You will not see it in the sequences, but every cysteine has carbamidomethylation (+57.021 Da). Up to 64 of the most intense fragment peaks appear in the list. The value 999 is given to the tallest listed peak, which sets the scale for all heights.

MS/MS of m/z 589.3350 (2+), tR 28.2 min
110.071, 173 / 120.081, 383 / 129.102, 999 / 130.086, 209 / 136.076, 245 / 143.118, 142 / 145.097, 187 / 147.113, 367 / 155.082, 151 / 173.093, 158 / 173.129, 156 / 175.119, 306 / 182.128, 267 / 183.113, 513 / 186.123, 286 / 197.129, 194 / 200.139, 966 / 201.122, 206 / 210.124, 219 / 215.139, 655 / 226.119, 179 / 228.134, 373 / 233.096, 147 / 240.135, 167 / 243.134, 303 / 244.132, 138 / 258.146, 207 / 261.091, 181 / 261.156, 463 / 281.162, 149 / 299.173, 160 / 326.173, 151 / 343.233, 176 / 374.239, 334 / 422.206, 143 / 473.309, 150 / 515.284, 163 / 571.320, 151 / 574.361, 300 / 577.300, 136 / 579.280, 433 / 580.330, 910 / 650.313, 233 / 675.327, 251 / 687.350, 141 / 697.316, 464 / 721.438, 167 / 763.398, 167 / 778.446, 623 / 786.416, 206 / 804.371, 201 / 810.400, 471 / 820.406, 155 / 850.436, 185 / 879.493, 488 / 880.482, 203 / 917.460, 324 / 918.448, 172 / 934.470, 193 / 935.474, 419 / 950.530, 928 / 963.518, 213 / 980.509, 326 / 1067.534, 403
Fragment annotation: imm F at 120.081, y1-H2O at 129.102, y1-NH3 at 130.086, y1 at 147.113, a2 at 200.139, b2-H2O at 210.124, b2 at 228.134, y2-NH3 at 244.132, y2 at 261.156, b3-H2O at 281.162, b3 at 299.173, y3 at 374.239, y4 at 473.309, y5 at 574.361, p-H2O^2 at 580.330, b7-H2O at 687.350, y7 at 778.446, b8-H2O at 786.416, y8 at 879.493, y9 at 950.530
Best candidate: QVATGFTVINK (confidence 99%)
Share of listed intensity explained: 44%; Order not shown by the fragments: Q1-V2, G5-F6

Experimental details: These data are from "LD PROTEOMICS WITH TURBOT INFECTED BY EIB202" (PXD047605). Origin (species): Scophthalmus maximus. Conditions of this sample: material: liver lipid droplets; time: 48 hours post-injection; treatment: PBS injection (control). Digestion: trypsin. Recorded with HCD fragmentation (instrument: Q Exactive HF).